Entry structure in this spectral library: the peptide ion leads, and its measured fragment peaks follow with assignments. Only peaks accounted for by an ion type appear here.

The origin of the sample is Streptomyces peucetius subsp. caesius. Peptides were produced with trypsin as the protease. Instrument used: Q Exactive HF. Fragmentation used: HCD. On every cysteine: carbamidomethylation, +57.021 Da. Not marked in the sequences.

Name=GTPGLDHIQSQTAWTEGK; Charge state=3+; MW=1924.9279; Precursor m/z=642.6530
(147.113,32.1) <y(1)>
(159.077,43.4) <b(2)>
(159.092,51.4) <imm W>
(186.124,29.2) <y(2)-H2O>
(204.135,75.4) <y(2)>
(286.138,19.4) <internal-GLD>
(315.166,49.4) <y(3)-H2O>
(333.177,28.2) <y(3)>
(366.177,27.3) <internal-LDH>
(383.193,39.8) <internal-PGLD>
(434.227,74.3) <y(4)>
(520.248,79.2) <internal-PGLDH>
(620.306,100.0) <y(5)>
(691.338,65.2) <y(6)>
(792.385,51.7) <y(7)>
(827.397,18.6) <y(15)-NH3++>
(884.430,39.0) <y(16)++>
(989.466,19.6) <b(10)-NH3>
(1007.481,53.6) <y(9)>
(1118.507,32.6) <y(10)-NH3>
(1248.628,18.9) <y(11)>
Estimated probability: 0.99

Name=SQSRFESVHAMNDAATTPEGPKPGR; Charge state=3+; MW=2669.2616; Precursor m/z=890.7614
(209.102,6.3) <internal-HA>
(226.154,7.9) <internal-PK>
(283.175,6.8) <internal-GPK>
(306.184,8.3) <y(6)++>
(329.194,39.1) <y(3)>
(419.232,17.1) <y(8)++>
(469.756,7.1) <y(9)++>
(509.271,9.1) <internal-PEGPK>
(529.755,64.7) <b(9)++>
(554.343,11.9) <y(5)>
(565.272,65.9) <b(10)++>
(591.319,6.3) <y(12)++>
(611.362,45.9) <y(6)>
(630.797,12.3) <b(11)++>
(687.811,19.5) <b(12)++>
(735.341,16.9) <b(6)>
(745.328,51.9) <b(13)++>
(780.850,43.3) <b(14)++>
(806.891,7.1) <y(16)++>
(807.365,7.0) <b(15)-H2O++>
(807.851,8.3) <b(15)-NH3++>
(816.363,20.2) <b(15)++>
(822.368,13.0) <b(7)>
(837.458,100.0) <y(8)>
(857.882,17.8) <b(16)-H2O++>
(885.084,18.7) <precursor-NH3+++>
(893.443,19.1) <a(8)>
(908.905,9.4) <b(17)-NH3++>
(917.407,10.3) <b(17)++>
(921.442,83.7) <b(8)>
(938.511,27.8) <y(9)>
(1039.553,44.5) <y(10)>
(1058.493,29.3) <b(9)>
(1110.593,33.9) <y(11)>
(1129.533,12.0) <b(10)>
(1181.628,32.0) <y(12)>
(1296.663,9.8) <y(13)>
(1410.711,29.8) <y(14)>
(1489.667,10.0) <b(13)>
(1541.726,14.9) <y(15)>
(1612.796,12.9) <y(16)>
Estimated probability: 0.99

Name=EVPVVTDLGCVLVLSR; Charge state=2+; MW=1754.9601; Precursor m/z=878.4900
(169.134,96.3) <internal-VP-CO>
(171.113,2.3) <internal-LG>
(175.119,11.8) <y(1)>
(197.129,100.0) <internal-VP>
(201.123,27.2) <a(2)>
(211.108,2.9) <b(2)-H2O>
(229.118,12.9) <b(2)>
(262.150,13.9) <y(2)>
(296.197,39.0) <internal-VPV>
(298.140,3.1) <internal-VTD-H2O>
(298.176,3.3) <a(3)>
(308.162,8.1) <b(3)-H2O>
(316.151,5.2) <internal-VTD>
(326.172,8.0) <b(3)>
(330.167,3.4) <internal-TDL>
(375.236,23.7) <y(3)>
(397.247,11.0) <a(4)>
(407.229,8.9) <b(4)-H2O>
(425.240,11.2) <b(4)>
(474.304,14.5) <y(4)>
(506.296,3.4) <b(5)-H2O>
(512.272,17.2) <internal-PVVTD>
(524.307,3.2) <b(5)>
(587.390,7.4) <y(5)>
(597.358,2.3) <a(6)>
(607.346,3.1) <b(6)-H2O>
(625.353,5.8) <b(6)>
(686.458,6.5) <y(6)>
(755.421,3.5) <y(14)-H2O++>
(764.433,8.5) <y(14)++>
(846.491,13.4) <y(7)>
(903.508,64.6) <y(8)>
(1016.594,35.6) <y(9)>
(1131.618,34.4) <y(10)>
(1214.661,2.8) <y(11)-H2O>
(1215.643,3.1) <y(11)-NH3>
(1232.668,89.4) <y(11)>
(1313.718,2.3) <y(12)-H2O>
(1331.738,54.9) <y(12)>
(1430.809,7.7) <y(13)>
(1527.859,12.5) <y(14)>
Estimated probability: 0.99